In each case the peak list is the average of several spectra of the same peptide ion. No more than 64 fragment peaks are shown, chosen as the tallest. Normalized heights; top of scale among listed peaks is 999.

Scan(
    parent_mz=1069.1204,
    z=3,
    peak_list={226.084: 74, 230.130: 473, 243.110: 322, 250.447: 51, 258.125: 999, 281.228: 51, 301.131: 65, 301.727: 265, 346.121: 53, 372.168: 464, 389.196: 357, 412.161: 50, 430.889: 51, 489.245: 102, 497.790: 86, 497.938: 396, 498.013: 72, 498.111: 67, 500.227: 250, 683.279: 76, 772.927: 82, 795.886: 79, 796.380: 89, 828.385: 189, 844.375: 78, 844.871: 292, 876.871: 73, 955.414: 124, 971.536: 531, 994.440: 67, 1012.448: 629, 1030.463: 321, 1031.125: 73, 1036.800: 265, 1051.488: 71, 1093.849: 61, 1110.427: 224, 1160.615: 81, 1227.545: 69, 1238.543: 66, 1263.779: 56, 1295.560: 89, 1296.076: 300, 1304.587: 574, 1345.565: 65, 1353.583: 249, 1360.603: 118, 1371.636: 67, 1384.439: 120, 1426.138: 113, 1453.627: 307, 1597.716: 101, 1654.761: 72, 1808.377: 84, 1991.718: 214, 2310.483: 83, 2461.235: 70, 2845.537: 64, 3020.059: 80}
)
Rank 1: AWNQPGNNGQDRDPWGS[Phospho]SKPGGNSEGNGNK
Conf.: less likely
Next best: AWNQPGNNGQDRDPWGSSKPGGNS[Phospho]EGNGNK (less likely); AWNQPGNNGQDRDPWGSS[Phospho]KPGGNSEGNGNK (less likely)
Protein: Modulator of FtsH protease HflK (hflK, P0ABC7); Position in protein: 2-31; Organism: Escherichia coli
Peak labels, taking the likeliest candidate:
230.130,a2
243.110,int NQ
258.125,b2
301.131,y6-NH3++
372.168,b3
489.245,y5
500.227,b4
876.871,y17++
1012.448,y19++
1030.463,y11
1304.587,y26-H3PO4++
1353.583,y26++
1371.636,y15-H3PO4
1453.627,b13
1654.761,y17-H3PO4

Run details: The origin of the sample is Escherichia coli. The data were collected using HCD fragmentation.